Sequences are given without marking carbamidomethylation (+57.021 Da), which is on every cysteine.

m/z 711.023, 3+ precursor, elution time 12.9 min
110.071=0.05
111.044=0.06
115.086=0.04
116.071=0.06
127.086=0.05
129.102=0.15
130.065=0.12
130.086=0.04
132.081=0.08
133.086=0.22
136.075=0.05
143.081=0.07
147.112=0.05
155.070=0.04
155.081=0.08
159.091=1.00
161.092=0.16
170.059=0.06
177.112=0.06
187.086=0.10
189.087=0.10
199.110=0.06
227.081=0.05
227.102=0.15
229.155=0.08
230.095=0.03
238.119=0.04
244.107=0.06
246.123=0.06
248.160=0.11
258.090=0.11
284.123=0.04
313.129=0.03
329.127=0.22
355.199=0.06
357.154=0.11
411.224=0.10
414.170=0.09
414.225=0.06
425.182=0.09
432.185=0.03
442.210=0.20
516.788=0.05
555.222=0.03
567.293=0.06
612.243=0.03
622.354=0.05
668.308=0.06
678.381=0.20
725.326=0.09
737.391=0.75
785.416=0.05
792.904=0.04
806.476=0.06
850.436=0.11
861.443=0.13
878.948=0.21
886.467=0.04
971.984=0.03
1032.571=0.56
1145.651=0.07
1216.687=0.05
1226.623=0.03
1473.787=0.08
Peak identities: y1 (147.11), y2 (248.16), y3 (411.22), y6 (678.38), y7 (806.48), y9 (1032.57), y9++ (516.79), y10 (1145.65), y11 (1216.69), y13++ (737.39), y15++ (850.44), y16++ (878.95), y17++ (971.98), b2 (189.09), b4 (432.19), y1-H2O (129.10), y1-NH3 (130.09), y2-NH3++ (116.07), y14-H2O++ (792.90), b3-H2O (357.15), a2 (161.09), internal-GP-CO (127.09), internal-GP (155.08), internal-PE (227.10), internal-PC-CO (230.10), internal-WG (244.11), internal-PC (258.09), internal-GPE (284.12), internal-PCA (329.13), internal-PEK (355.20), internal-PCAL (442.21), internal-PEPCA (555.22), internal-PEKPAV (622.35), internal-PEPCAL (668.31), imm. Y (136.08), imm. W (159.09)
Best candidate: TSWGPEPCALPEKPAVYTK
Confidence: high
Other candidates: none
Chemical formula: C97H147N23O29S
Share of listed intensity explained: 73%
Protein match: Kallikrein-2 (KLK2, P20151)
Observed mass: 2130.047 Da
Residues whose order the peaks leave open: T1-S2, P5-E6, P7-C8, P11-E12, P14-V16

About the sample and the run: The sample material stems from Homo sapiens. Fragmentation type: HCD.